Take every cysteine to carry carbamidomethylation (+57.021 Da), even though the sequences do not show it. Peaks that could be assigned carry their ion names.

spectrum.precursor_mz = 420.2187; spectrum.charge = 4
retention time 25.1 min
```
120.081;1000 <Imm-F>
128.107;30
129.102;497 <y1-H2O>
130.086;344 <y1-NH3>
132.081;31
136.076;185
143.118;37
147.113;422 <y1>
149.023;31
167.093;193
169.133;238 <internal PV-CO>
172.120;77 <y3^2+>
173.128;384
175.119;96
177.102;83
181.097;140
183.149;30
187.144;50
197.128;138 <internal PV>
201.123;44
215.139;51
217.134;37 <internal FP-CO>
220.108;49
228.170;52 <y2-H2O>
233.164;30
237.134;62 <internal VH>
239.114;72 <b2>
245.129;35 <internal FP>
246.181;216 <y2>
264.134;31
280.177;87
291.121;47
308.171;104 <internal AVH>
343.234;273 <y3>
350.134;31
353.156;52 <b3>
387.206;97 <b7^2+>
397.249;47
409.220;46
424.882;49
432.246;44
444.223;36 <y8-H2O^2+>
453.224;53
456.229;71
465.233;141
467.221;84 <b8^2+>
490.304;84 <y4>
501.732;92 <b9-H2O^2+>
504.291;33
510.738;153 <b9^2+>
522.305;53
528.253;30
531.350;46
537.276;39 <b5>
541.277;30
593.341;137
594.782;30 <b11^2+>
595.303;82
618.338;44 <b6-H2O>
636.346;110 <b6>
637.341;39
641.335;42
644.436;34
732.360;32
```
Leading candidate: HTNIAVHCSPAFPVK [99%]
Modified residues: only the fixed ones
Molecular formula: C75H116N22O20S
Precursor mass error: -0.0 ppm
Share of listed intensity explained: 62%
Backbone bonds with an ion: 11 of 14
From protein: Small ribosomal subunit protein uS17 N-terminal domain-containing protein (PHATRDRAFT_28562, B7G2U6)
Taxon: Phaeodactylum tricornutum
Observed mass: 1676.846 Da
Residues whose order the peaks leave open: H1-T2, I4-A5, P10-A11

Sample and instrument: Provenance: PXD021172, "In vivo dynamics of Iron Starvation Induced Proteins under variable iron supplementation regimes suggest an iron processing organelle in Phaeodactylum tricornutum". The biological source of the sample is Phaeodactylum tricornutum. Sample details: material: cells. Proteins were cut into peptides with trypsin. What were the spectra measured on? Q Exactive Plus.